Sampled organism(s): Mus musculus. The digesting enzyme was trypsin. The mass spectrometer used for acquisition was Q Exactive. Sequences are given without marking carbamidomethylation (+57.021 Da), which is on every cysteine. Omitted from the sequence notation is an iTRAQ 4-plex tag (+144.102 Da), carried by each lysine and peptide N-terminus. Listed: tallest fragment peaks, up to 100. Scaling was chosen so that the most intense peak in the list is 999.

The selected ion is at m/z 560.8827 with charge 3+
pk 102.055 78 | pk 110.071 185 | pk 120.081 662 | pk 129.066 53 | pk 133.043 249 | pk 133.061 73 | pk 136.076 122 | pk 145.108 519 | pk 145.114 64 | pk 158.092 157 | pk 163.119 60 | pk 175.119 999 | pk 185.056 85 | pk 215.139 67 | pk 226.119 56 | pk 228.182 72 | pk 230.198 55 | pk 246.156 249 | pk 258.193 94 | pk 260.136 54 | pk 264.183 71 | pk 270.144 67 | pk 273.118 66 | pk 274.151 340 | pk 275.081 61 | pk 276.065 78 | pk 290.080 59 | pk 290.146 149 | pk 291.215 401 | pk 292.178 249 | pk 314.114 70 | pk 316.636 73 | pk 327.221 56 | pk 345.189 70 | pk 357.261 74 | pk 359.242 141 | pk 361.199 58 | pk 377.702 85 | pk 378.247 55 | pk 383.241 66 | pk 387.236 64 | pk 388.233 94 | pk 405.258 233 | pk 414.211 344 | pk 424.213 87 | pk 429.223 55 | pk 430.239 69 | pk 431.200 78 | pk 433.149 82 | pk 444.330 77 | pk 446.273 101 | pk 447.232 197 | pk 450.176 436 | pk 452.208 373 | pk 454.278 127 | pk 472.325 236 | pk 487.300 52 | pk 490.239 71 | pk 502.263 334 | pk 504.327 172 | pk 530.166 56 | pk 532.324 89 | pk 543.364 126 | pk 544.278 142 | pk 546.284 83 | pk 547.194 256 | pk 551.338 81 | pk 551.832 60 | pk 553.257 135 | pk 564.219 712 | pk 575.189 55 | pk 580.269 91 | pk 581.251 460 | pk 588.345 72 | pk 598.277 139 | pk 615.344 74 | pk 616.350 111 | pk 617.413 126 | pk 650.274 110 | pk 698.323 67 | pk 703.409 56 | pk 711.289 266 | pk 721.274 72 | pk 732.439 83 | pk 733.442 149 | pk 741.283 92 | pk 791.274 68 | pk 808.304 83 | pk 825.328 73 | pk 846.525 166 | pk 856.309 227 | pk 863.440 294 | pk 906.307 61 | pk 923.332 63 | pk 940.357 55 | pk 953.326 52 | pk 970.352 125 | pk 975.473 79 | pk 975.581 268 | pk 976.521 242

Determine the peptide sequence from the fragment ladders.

Charge 3+ and m/z 560.8827 put the neutral mass of the precursor at 1679.626 Da.

We read the y series from the C-terminus, starting from water plus a proton (19.018):
y1 175.119: +156.101 = R
y2 290.146: +115.027 = D
y3 450.176: +160.030 = C(+57.02)
y4 564.219: +114.043 = N
y5 711.289: +147.070 = F
y6 825.328: +114.039 = N
y7 940.357: +115.029 = D
Step from the final y ion to the whole peptide (MH+): 740.28 = a gap of unknown composition

b series (read from the N-terminus; start 1.007, a proton):
b1 292.178: +291.171 = F with the terminal +144.10
b2 452.208: +160.030 = C(+57.02)
b3 581.251: +129.043 = E
b4 741.283: +160.032 = C(+57.02)
b5 856.309: +115.026 = D
b6 970.352: +114.043 = N

FCECDNFNCDR matches; calculated mass 1679.625 Da.

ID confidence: high
Peaks accounted for: 175.12 [y1]; 290.15 [y2]; 450.18 [y3]; 564.22 [y4]; 711.29 [y5]; 825.33 [y6]; 940.36 [y7]; 292.18 [b1]; 452.21 [b2]; 581.25 [b3]; 741.28 [b4]; 856.31 [b5]; 970.35 [b6]; 158.09 [y1-17]; 273.12 [y2-17]; 433.15 [y3-17]; 547.19 [y4-17]; 808.30 [y6-17]; 923.33 [y7-17]; 953.33 [b6-17]; 264.18 [a1]; 424.21 [a2]; 553.26 [a3]; 102.06 [imm(E)]; 120.08 [imm(F)]; 133.04 [imm(C(cam))]; 145.11 [whole tag]